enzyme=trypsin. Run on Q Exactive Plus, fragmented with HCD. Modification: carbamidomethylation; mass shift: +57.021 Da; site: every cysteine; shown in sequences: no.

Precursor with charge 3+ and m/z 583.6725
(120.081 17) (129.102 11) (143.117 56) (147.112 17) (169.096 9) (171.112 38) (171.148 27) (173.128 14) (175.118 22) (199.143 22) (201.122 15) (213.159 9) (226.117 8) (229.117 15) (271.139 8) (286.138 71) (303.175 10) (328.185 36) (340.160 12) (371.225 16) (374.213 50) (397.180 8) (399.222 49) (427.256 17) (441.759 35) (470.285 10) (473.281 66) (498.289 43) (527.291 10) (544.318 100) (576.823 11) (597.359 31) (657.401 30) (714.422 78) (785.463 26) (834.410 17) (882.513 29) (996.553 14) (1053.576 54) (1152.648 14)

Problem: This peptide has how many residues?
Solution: Residues: 19.

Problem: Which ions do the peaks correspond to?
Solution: 143.117 [a2+], 169.096 [int(PA)], 171.112 [b2+], 171.148 [int(VV-CO)], 175.118 [y1+], 199.143 [int(VV)], 201.122 [int(DL-CO)], 213.159 [int(LV)], 226.117 [int(GPA)], 229.117 [int(DL)], 271.139 [int(VGGG)], 286.138 [b3+], 303.175 [y2+], 328.185 [int(VDL)], 371.225 [a4+], 374.213 [y3+], 399.222 [b4+], 427.256 [int(VDLV)], 441.759 [y9++], 473.281 [y4+], 498.289 [b5+], 527.291 [y12++], 544.318 [y5+], 576.823 [y13++], 597.359 [b6+], 657.401 [y6+], 714.422 [y7+], 785.463 [y8+], 882.513 [y9+], 996.553 [y11+], 1053.576 [y12+], 1152.648 [y13+]

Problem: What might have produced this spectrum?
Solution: AVDLVVVGGGPAGLAVAQR, secure, 99%

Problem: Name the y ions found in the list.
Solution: y1, y2, y3, y4, y5, y6, y7, y8, y9, y11, y12 and y13.

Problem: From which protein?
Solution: lycopene beta-cyclase (AXG93_517s1030, A0A176VI81), residues 112 to 130.

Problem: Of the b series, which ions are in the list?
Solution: b2, b3, b4, b5 and b6.